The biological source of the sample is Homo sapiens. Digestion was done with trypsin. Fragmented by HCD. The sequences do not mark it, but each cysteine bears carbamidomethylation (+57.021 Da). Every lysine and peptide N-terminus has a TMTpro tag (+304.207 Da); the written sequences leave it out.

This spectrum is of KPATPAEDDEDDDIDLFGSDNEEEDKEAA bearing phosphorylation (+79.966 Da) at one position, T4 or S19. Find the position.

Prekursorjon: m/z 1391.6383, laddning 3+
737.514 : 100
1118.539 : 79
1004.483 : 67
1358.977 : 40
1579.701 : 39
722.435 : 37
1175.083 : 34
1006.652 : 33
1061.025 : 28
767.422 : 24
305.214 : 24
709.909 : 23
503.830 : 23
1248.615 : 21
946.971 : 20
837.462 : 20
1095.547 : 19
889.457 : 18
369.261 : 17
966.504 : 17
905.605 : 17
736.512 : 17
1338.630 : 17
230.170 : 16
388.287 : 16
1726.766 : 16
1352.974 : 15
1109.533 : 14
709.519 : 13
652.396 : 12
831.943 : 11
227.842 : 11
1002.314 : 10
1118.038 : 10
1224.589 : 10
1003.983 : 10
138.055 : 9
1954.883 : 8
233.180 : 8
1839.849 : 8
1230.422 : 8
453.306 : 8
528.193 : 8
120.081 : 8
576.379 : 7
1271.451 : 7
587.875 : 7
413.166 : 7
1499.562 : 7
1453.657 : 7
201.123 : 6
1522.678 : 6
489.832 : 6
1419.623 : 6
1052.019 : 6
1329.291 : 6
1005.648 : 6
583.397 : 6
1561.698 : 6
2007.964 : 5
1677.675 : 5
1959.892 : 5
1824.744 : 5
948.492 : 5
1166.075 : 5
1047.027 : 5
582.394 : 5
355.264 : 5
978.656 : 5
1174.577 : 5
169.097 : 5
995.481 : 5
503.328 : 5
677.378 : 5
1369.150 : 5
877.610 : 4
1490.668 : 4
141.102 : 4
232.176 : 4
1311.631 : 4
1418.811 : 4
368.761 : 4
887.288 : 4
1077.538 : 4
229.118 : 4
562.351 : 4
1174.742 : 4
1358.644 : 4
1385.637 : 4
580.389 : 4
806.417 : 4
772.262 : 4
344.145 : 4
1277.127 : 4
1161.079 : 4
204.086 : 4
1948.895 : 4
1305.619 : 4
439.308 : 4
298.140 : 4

Fits S19, not T4: b13(2+) at 1004.483, b15(2+) at 1118.539 and b16(2+) at 1175.083. The peptide is KPATPAEDDEDDDIDLFGS[Phospho]DNEEEDKEAA; the site is S19.

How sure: 0.99
Peak annotations: imm(F) at 120.081; int. PA-28 at 141.102; int. PA at 169.097; int. DI-28 at 201.123; int. DI at 229.118; int. PAE at 298.140; cleaved tag at 305.214; int. DDI at 344.145; b1(2+) at 369.261; int. PAED at 413.166; b3(2+) at 453.306; b4(2+) at 503.830; int. PAEDD at 528.193; int. KE at 562.351; b6(2+) at 587.875; b7(2+) at 652.396; int. EDK at 677.378; a1 at 709.519; b8(2+) at 709.909; y4 at 722.435; b1 at 737.514; b9(2+) at 767.422; int. EEDK at 806.417; b10(2+) at 831.943; y5 at 837.462; a3 at 877.610; b11(2+) at 889.457; b3 at 905.605; b12(2+) at 946.971; y6-18 at 948.492; y6 at 966.504; a4 at 978.656; b13-18(2+) at 995.481; b13(2+) at 1004.483; b4 at 1006.652; b14-18(2+) at 1052.019; b14(2+) at 1061.025; y7-18 at 1077.538; y7 at 1095.547; b15-18(2+) at 1109.533; b15(2+) at 1118.539; b16-18(2+) at 1166.075; b6 at 1174.742; b16(2+) at 1175.083; y8 at 1224.589; b17(2+) at 1248.615; b18(2+) at 1277.127; b19-98(2+) at 1311.631; y9 at 1338.630; prec-98(3+) at 1358.977; b20-98(2+) at 1369.150; prec-18(3+) at 1385.637; b8 at 1418.811; y10 at 1453.657; y11-98 at 1522.678; y12-98 at 1579.701; y12 at 1677.675; y13-98 at 1726.766; y13 at 1824.744; y14-98 at 1839.849; y15-98 at 1954.883; b13 at 2007.964